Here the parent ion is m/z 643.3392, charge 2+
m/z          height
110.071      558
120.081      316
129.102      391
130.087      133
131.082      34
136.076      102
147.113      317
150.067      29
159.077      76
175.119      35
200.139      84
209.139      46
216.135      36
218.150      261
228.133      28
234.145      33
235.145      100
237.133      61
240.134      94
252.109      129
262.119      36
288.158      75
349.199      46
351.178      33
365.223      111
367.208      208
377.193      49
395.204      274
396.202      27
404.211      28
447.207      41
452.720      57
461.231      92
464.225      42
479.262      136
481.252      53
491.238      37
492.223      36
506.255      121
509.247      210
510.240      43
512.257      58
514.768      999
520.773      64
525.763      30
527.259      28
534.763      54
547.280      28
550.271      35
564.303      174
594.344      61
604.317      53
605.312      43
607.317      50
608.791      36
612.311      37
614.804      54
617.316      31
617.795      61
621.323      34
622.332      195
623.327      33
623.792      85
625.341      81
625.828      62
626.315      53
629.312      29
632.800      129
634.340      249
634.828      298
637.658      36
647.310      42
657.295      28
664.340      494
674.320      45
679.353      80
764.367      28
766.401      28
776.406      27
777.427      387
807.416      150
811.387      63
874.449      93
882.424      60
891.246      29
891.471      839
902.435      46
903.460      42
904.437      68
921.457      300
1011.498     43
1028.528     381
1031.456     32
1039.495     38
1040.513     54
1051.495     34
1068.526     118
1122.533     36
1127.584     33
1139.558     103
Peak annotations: Imm-H at 110.071; Imm-F at 120.081; y1-H2O at 129.102; y1-NH3 at 130.087; a2 at 131.082; y1 at 147.113; b2 at 159.077; y2-H2O at 200.139; int VH-CO at 209.139; y2 at 218.150; int NL at 228.133; int VH at 237.133; b3-H2O at 240.134; int HN at 252.109; int NF at 262.119; int VHN at 351.178; y3 at 365.223; a4 at 367.208; b4-H2O at 377.193; b4 at 395.204; b8++ at 404.211; b9-NH3++ at 452.720; b9++ at 461.231; y4 at 479.262; a5 at 481.252; b5-H2O at 491.238; b5-NH3 at 492.223; y9-NH3++ at 506.255; b5 at 509.247; y9++ at 514.768; b10-H2O++ at 525.763; b10++ at 534.763; y10++ at 564.303; b6-H2O at 604.317; y5 at 607.317; b6 at 622.332; p-NH3++ at 634.828; y6-NH3 at 647.310; y6 at 664.340; b7 at 679.353; y7 at 777.427; b8 at 807.416; y8-NH3 at 874.449; y8 at 891.471; b9-NH3 at 904.437; b9 at 921.457; y9-NH3 at 1011.498; y9 at 1028.528; b10-NH3 at 1051.495; b10 at 1068.526; b11-NH3 at 1122.533; b11 at 1139.558
Sequence: GTVHNLGQNFAK (very strong)
PTMs: none
Chemical formula: C56H88N18O17
Calculated monoisotopic mass: 1284.6575 Da
Mass error: +4.9 ppm
Protein match: Proline--tRNA ligase (proS, Q6LZD3)
Protein's organism: Methanococcus maripaludis
Precursor neutral mass: 1284.664 Da
Specificity: one end was not made by the enzyme

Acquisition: The study's record names Nitratidesulfovibrio vulgaris str. Hildenborough and Methanococcus maripaludis S2. Sample details: treatment: monoculture; material: whole cells; medium: CCMA medium, anaerobic, 37 °C; time: stationary phase. Protease used: trypsin. Tandem mass spectra were obtained on Orbitrap Exploris 480 by means of HCD fragmentation.